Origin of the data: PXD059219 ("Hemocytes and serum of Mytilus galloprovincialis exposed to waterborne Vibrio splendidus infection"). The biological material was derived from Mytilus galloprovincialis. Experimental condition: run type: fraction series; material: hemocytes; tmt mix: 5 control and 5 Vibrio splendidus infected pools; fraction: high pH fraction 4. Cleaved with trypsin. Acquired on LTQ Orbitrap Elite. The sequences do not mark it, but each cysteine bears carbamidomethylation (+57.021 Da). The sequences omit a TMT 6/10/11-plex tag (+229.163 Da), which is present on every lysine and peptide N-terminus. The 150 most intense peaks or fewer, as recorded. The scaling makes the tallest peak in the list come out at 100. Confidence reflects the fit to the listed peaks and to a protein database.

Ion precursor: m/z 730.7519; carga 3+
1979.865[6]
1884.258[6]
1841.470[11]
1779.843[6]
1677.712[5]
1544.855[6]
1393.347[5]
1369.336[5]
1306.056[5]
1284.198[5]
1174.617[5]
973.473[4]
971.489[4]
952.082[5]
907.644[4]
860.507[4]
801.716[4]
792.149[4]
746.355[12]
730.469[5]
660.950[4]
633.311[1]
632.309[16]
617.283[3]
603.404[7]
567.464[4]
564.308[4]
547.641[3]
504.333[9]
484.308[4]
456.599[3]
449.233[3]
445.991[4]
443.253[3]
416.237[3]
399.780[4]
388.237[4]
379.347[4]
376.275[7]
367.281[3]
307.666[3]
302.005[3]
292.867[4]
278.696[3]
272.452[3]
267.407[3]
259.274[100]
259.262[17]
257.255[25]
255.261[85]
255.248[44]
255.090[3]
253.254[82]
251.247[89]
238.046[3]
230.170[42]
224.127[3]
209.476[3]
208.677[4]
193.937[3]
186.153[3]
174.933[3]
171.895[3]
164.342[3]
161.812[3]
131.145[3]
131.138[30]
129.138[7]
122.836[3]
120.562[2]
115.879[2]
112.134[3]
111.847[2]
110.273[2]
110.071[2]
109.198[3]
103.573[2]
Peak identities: y1 +K = 376.275 | y2 +Q = 504.333 | y3 +V = 603.404 | y5 +QE = 860.507 | b2 +GE = 416.237 | b4 +TD = 632.309 | b5 +N = 746.355 | b7 +IN = 973.473 | a2 = 388.237 | tag ion = 230.170 | tag reporter = 129.138 | tag reporter = 131.138 | tag reporter = 131.145 | b4+i = 633.311
Putative peptide: GETDNINKQEVQK
Assignment confidence: 0.90
PTMs: only the fixed ones; Calculated monoisotopic mass: 2189.2260 Da; Mass error: +3.6 ppm; Matched intensity: 19%; Backbone bonds with an ion: 8 of 12; Protein match: Arpin (MGAL_10B057181, A0A8B6BY90); Protein positions: 104-116; Organism: Mytilus galloprovincialis